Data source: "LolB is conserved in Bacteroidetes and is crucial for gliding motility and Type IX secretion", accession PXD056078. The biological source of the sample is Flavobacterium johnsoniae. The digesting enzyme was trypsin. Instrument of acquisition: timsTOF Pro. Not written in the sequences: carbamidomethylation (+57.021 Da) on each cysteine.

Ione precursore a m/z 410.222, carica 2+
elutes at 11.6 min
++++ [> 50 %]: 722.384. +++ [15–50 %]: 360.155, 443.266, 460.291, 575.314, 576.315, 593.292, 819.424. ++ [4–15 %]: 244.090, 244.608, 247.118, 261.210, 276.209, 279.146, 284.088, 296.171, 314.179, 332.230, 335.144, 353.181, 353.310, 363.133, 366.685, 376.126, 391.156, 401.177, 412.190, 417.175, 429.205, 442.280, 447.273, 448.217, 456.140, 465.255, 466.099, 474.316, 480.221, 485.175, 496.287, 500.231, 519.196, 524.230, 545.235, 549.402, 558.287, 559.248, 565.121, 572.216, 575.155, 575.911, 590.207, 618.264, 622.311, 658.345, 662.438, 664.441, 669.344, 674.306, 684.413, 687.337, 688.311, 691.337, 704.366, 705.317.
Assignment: PFDQGKK
Confidence in the match: 0.98
Modifications: none
Elemental formula: C37H58N10O11
Measured neutral mass: 818.429 Da
Peptide ends: one end was not made by the enzyme
Matched peaks:
y3: 332.230
y6-NH3++: 353.181
b3: 360.155
y4-H2O: 442.280
y4-NH3: 443.266
y4: 460.291
b5: 545.235
y5-NH3: 558.287
y5: 575.314
y6-H2O: 704.366
y6: 722.384